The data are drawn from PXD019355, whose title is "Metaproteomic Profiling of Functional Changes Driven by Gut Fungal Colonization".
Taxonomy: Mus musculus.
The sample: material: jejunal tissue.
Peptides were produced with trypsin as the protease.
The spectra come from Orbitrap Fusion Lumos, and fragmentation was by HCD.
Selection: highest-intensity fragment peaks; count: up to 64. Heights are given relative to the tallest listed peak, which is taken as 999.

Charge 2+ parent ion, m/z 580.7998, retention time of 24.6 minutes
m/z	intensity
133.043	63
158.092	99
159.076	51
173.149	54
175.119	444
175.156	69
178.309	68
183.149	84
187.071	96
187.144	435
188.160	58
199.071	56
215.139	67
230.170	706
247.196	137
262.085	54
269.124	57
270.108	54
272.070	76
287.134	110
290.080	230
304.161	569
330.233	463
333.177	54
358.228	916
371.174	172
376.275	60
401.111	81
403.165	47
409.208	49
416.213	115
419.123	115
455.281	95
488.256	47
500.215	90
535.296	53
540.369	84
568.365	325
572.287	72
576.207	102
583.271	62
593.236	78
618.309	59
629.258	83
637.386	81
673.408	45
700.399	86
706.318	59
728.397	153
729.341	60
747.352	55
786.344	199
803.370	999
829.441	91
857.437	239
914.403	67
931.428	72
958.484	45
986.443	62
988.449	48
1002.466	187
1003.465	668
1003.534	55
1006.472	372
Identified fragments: 133.043 is imm. C(cam), 158.092 is y1-NH3, 175.119 is y1, 230.170 is intact tag, 262.085 is internal C[Carbamidomethyl]E-CO, 272.070 is internal C[Carbamidomethyl]E-H2O, 287.134 is y2-NH3, 290.080 is internal C[Carbamidomethyl]E, 304.161 is y2, 330.233 is a1, 358.228 is b1, 371.174 is internal PLC[Carbamidomethyl], 401.111 is internal C[Carbamidomethyl]EE-H2O, 403.165 is internal LC[Carbamidomethyl]E, 419.123 is internal C[Carbamidomethyl]EE, 455.281 is b2, 500.215 is internal PLC[Carbamidomethyl]E, 540.369 is a3, 568.365 is b3, 572.287 is precursor-NH3^2+, 576.207 is y4-NH3, 593.236 is y4, 629.258 is internal PLC[Carbamidomethyl]EE, 700.399 is a4, 706.318 is y5, 728.397 is b4, 786.344 is y6-NH3, 803.370 is y6, 829.441 is a5, 857.437 is b5
Best match: [TMT6plex]-QPLC[Carbamidomethyl]EER (99%)
Calculated mass: 1159.5858 Da | Share of listed intensity explained: 66% | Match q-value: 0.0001 | Neutral mass: 1159.585 Da